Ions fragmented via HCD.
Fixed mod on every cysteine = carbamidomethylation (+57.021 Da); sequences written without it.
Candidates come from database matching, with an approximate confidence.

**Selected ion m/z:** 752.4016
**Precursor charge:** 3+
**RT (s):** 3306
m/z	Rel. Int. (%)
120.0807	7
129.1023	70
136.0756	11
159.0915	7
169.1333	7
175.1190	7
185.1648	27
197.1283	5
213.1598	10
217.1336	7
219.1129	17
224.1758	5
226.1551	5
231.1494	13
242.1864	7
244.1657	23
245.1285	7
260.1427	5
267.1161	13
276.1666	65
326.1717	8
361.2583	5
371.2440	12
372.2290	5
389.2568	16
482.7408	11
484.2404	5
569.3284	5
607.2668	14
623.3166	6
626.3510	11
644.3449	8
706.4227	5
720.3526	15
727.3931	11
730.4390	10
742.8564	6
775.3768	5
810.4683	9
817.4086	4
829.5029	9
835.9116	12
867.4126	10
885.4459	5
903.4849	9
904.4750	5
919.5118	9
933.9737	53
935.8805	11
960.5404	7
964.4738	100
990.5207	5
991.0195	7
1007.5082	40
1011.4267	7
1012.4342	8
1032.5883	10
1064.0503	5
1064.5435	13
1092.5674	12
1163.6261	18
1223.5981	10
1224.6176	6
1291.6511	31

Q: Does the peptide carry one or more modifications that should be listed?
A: No reportable modification.

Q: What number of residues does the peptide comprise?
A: 19 residues long.

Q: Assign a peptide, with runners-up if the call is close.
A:
- KLFPVGYNLMKPFLSEDTR	almost certain, 99%

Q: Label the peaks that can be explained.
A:
* 120.08 = immonium F
* 136.08 = immonium Y
* 169.13 = int PV-CO
* 175.12 = y1
* 197.13 = int PV
* 217.13 = int FP-CO
* 224.18 = b2-H2O
* 226.16 = int KP
* 242.19 = b2
* 245.13 = int FP
* 260.14 = int MK
* 276.17 = y2
* 361.26 = a3
* 371.24 = b3-H2O
* 372.23 = b3-NH3
* 389.26 = b3
* 482.74 = y8++
* 607.27 = y5
* 720.35 = y6
* 835.91 = y14++
* 867.41 = y7
* 885.45 = y15++
* 919.51 = b8
* 933.97 = y16++
* 964.47 = y8
* 990.52 = b17++
* 991.02 = b17++ isotope
* 1007.51 = y17++
* 1032.59 = b9
* 1064.05 = y18++
* 1092.57 = y9
* 1163.63 = b10
* 1223.60 = y10

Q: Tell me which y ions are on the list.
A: y1, y2, y5, y6, y7, y8, y9, y10, y14, y15, y16, y17 and y18.

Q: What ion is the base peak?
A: m/z: 964.4738 | Ion: y8 | Description: the last 8 residues (PFLSEDTR), charge 1+